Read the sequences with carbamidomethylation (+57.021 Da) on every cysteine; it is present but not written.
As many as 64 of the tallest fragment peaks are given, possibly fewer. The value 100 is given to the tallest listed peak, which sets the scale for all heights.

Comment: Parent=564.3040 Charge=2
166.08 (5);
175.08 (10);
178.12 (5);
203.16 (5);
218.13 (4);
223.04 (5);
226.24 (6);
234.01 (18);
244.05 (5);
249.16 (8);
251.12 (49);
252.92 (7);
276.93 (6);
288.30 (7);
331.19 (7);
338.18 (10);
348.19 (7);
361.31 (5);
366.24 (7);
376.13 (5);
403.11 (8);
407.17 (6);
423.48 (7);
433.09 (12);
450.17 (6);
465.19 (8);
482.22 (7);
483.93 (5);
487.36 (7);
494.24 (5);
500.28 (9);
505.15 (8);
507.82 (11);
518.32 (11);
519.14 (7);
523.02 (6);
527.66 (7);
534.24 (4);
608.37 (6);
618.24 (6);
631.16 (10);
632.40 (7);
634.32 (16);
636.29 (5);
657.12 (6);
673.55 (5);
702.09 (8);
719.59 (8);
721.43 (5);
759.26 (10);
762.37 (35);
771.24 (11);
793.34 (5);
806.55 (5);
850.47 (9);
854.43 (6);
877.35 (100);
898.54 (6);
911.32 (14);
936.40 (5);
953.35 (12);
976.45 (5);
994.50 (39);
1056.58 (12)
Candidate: IHDGAFNVVR (0.99)
Modifications: none
Formula: C50H78N16O14
Monoisotopic mass: 1126.5883 Da
Precursor error: +4.5 ppm
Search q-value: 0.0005
Measured neutral mass: 1126.593 Da
Stretches of unproven order: G4-A5, N7-V8
Fragment assignments: 175.08 -> y_1, 223.04 -> a_2, 251.12 -> b_2, 338.18 -> a_3, 348.19 -> b_3-H2O, 366.24 -> b_3, 487.36 -> y_4, 494.24 -> b_5, 507.82 -> y_9^2, 634.32 -> y_5, 762.37 -> y_7, 854.43 -> b_8, 877.35 -> y_8, 936.40 -> b_9-NH3, 953.35 -> b_9

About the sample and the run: The sample under study is from Leishmania donovani. Recorded for this sample: strain: HU3; material: promastigote cells; time: mid-logarithmic growth phase; medium: RPMI with 10% fetal bovine serum and hemin. The enzyme used for digestion was trypsin. Spectrometer: LTQ Orbitrap Velos. Fragment masses are of low resolution, good to about 0.5 m/z.